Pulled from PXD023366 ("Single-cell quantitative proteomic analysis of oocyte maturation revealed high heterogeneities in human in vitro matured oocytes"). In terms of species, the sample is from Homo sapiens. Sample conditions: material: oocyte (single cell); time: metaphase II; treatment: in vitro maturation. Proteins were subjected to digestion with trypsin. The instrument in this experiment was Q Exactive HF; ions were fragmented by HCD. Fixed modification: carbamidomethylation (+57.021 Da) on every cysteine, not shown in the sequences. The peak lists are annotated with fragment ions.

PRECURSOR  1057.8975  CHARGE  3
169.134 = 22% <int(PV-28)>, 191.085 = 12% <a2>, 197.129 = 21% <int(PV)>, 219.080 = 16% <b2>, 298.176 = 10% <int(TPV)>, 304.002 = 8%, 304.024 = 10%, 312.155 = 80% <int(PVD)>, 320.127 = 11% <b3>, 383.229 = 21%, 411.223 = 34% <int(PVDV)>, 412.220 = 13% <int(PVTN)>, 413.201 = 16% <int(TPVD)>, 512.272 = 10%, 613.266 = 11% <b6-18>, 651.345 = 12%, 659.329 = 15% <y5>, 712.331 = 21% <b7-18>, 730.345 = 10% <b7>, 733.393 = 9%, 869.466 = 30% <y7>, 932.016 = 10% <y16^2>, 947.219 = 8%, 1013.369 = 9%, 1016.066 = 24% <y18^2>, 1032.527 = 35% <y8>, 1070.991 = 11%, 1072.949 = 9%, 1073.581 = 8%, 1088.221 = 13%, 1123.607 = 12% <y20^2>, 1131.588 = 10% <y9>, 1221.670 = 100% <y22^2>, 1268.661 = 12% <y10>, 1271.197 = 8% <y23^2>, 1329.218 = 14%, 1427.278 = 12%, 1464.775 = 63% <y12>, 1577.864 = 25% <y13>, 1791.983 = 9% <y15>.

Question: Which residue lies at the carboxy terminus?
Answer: That is arginine (R).

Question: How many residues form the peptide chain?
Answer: 29 residues in total.

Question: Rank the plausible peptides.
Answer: SMTPVDVPVTNPAATILPVHVYPLPQQMR
Match probability: 99%